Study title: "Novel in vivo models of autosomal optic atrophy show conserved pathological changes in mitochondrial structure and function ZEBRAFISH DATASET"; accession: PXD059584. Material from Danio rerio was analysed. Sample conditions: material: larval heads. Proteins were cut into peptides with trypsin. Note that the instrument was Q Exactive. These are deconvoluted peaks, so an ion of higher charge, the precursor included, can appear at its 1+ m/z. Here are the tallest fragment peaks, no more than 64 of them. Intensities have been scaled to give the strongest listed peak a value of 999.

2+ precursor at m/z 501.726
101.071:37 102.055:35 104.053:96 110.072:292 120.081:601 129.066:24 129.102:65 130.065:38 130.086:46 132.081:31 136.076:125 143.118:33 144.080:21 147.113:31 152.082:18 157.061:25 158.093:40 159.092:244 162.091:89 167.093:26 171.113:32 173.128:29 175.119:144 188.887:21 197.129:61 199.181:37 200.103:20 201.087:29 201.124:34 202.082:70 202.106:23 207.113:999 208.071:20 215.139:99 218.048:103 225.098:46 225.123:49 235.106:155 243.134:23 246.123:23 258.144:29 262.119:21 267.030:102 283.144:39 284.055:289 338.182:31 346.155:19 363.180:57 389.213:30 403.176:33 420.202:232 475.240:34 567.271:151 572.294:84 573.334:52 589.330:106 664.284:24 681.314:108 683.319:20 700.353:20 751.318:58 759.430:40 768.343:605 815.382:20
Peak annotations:
y1	175.119
y3	363.180
y4	420.202
y5	567.271
y6	681.314
y7	768.343
b2	235.106
y1-NH3	158.093
y3-NH3	346.155
y4-NH3	403.176
y6-NH3	664.284
y7-NH3	751.318
a2	207.113
internal SN	202.082
internal NF	262.119
imm M	104.053
imm F	120.081
Candidate peptides:
#1 SFSNFGGMR (99%)
Modified residues: none
Theoretical neutral mass: 1001.4389 Da
Matched intensity: 56%
Backbone bonds with an ion: 6 of 8
Protein: Crystallin, gamma M2d12 (crygm2d12, A7E2K7)
Order not fixed by the main ion series: S1-F2, G7-M8